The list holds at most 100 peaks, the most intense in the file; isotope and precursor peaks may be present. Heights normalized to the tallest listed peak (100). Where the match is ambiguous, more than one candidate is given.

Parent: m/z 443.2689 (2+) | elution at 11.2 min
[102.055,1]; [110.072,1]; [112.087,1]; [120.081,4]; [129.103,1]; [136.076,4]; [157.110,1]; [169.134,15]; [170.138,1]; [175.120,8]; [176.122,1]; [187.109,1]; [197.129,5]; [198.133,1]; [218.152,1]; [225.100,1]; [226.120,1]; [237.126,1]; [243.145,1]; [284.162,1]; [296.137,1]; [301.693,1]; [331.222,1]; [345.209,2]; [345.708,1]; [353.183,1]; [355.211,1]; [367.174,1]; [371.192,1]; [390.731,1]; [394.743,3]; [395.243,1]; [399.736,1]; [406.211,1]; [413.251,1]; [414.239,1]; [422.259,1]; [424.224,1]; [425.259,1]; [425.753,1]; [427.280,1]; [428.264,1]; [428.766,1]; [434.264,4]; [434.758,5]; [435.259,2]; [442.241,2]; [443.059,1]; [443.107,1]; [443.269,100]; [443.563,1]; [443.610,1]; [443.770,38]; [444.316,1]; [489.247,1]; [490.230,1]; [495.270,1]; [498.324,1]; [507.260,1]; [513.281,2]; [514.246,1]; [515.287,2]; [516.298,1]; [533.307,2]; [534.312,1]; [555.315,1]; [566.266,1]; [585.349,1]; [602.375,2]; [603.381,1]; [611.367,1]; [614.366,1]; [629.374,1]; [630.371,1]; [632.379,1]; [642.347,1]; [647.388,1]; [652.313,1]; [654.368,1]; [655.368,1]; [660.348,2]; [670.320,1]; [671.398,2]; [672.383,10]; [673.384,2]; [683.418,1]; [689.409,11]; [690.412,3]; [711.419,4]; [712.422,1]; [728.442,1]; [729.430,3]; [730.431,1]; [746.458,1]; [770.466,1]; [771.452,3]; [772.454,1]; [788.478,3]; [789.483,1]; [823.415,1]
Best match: TLGRVPSR
Reliability: 90%
Mods: none
Elemental formula: C37H68N14O11
Matched intensity: 62%
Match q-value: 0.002
Order not fixed by the main ion series: T1-L2, G3-R4, V5-S7
Fragment assignments: 112.087 imm. R-NH3, 157.110 y1-H2O, 175.120 y1, 176.122 y1 isotope, 197.129 b2-H2O, 198.133 b2-H2O isotope, 284.162 VPS internal, 428.264 b4, 434.264 parent-H2O++, 434.758 parent-NH3++, 435.259 parent-NH3++ isotope, 443.269 parent++, 443.770 parent++ isotope, 654.368 y6-NH3, 655.368 y6-NH3 isotope, 671.398 y6, 711.419 b7, 712.422 b7 isotope
Apparently also in the isolation window: NKYTYFASHAK, 3+, precursor 443.89. Ions: 218.152 y2, 243.145 b2, 355.211 y3, 406.211 b3, 442.241 y4, 507.260 b4, 513.281 y5, 660.348 y6, 670.320 b5, 823.415 y7

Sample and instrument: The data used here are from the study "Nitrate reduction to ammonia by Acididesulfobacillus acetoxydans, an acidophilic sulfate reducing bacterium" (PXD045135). Species of origin: Acididesulfobacillus acetoxydans. Conditions of this sample: strain: DSM 29876; material: cells; medium: anoxic basal medium with glycerol and yeast extract; time: mid-exponential phase; treatment: sulfate as electron acceptor (20 mM sulfate). The peptides result from digestion with trypsin. MS2 spectra: HCD, acquired on Orbitrap Exploris 480.